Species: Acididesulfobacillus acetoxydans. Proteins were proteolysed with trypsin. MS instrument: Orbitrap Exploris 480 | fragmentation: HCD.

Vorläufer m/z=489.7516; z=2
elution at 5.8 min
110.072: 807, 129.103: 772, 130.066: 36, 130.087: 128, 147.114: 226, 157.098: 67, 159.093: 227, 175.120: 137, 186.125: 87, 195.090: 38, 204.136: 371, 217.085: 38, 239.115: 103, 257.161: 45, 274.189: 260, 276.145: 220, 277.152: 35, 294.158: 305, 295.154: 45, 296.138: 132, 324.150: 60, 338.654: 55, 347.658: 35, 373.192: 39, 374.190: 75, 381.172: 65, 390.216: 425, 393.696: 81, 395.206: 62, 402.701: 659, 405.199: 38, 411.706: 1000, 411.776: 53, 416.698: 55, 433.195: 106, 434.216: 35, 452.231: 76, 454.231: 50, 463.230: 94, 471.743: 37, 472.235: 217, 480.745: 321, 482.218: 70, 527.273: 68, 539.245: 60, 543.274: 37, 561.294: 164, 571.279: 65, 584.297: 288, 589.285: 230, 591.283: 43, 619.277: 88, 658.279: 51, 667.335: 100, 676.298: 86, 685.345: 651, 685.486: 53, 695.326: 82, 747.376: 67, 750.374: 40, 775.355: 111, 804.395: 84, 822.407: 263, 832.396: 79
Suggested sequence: GVHTGHWGK (99%)
Precursor error: +5.6 ppm
What each peak is:
147.114 → y1
204.136 → y2
390.216 → y3
527.273 → y4
584.297 → y5
685.345 → y6
822.407 → y7
411.706 → y7²⁺
157.098 → b2
294.158 → b3
395.206 → b4
452.231 → b5
589.285 → b6
832.396 → b8
416.698 → b8²⁺
130.087 → y1-NH3
186.125 → y2-H2O
373.192 → y3-NH3
667.335 → y6-H2O
804.395 → y7-H2O
402.701 → y7-H2O²⁺
276.145 → b3-H2O
434.216 → b5-H2O
571.279 → b6-H2O
129.103 → a2
561.294 → a6
480.745 → precursor-H2O²⁺
195.090 → GH internal
239.115 → HT internal
296.138 → HTG internal
324.150 → HW internal
381.172 → GHW internal
433.195 → HTGH internal
482.218 → TGHW internal
110.072 → immonium H
159.093 → immonium W